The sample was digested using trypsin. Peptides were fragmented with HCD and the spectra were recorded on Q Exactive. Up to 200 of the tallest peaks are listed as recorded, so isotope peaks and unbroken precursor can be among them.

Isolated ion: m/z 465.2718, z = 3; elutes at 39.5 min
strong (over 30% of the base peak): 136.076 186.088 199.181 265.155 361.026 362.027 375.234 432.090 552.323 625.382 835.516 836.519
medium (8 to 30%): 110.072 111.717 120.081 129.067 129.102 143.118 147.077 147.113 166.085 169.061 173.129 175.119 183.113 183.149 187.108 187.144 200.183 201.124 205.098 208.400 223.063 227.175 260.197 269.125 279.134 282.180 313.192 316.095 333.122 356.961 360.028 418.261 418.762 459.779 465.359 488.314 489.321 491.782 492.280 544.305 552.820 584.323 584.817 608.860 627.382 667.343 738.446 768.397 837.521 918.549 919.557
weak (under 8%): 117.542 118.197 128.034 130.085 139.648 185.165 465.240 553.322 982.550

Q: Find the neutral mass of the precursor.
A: 1392.794 Da, found by subtracting 1.00728 from the m/z and multiplying the difference by 3.

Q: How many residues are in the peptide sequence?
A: Peptide length = 12 residues.

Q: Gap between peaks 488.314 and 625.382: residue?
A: The peaks are 137.068 apart, matching histidine (H) with residue mass 137.059.

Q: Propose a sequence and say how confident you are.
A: LLGQM[Oxidation]PLHISLR 99%

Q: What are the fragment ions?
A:
| m/z | ion |
|---|---|
| 199.181 | a2 |
| 835.516 | y7 |
| 836.519 | y7 M+1 |
| 552.323 | y10-CH4SO(2+) |
| 625.382 | y5 |
| 375.234 | y3 |
| 459.779 | y8-CH4SO(2+) |
| 552.820 | y10-CH4SO(2+) M+1 |
| 175.119 | y1 |
| 418.261 | y7(2+) |
| 488.314 | y4 |
| 110.072 | imm(H) |
| 313.192 | y5(2+) |
| 200.183 | a2 M+1 |
| 491.782 | y8(2+) |
| 227.175 | b2 |
| 418.762 | y7(2+) M+1 |
| 918.549 | y8-CH4SO |
| 492.280 | y8(2+) M+1 |
| 584.323 | y10(2+) |
| 919.557 | y8-CH4SO M+1 |
| 489.321 | y4 M+1 |
| 837.521 | y7 M+2 |
| 333.122 | internal GQM[Oxidation] |
| 982.550 | y8 |
| 553.322 | y10-CH4SO(2+) M+2 |

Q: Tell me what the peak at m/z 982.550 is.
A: Identity of m/z 982.550: y8 - the last 8 residues (MPLHISLR), charge 1+.

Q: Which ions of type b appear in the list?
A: b2.

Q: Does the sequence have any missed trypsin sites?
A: No, none.

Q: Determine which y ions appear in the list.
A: y1, y3, y4, y5, y7, y8 and y10.